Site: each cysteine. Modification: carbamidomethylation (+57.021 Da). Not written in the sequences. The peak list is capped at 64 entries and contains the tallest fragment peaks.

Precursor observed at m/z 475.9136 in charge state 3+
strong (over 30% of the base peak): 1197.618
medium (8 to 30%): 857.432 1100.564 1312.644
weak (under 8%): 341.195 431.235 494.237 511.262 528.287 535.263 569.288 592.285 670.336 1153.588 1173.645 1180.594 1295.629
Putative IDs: {"IDPSRPMTPQQR": "very high"}
PTMs: none | Chemical formula: C59H100N20O19S | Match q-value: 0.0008 | Protein: Adipocyte enhancer-binding protein 1 (AEBP1, Q8IUX7) | Precursor neutral mass: 1424.719 Da | Peptide ends: one end was not made by the enzyme | Residues the ladder does not order: S4-R5, P6-T8, Q10-R12
Annotation: 341.195 internal PSR | 431.235 y3+ | 511.262 y4-NH3+ | 528.287 y4+ | 569.288 internal PSRPM | 670.336 internal PSRPMT | 857.432 y7+ | 1100.564 y9+ | 1180.594 y10-NH3+ | 1197.618 y10+ | 1295.629 y11-NH3+ | 1312.644 y11+

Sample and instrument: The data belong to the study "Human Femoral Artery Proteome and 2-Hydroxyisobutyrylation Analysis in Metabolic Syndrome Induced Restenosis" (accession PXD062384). The sample was sourced from Homo sapiens. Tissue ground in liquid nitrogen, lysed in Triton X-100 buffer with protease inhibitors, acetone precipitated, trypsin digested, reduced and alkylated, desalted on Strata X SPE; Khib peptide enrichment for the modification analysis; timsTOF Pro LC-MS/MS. Protease used: trypsin. Note that the instrument was timsTOF Pro. Fragment m/z values are singly charged equivalents where a charge could be assigned, and as recorded otherwise.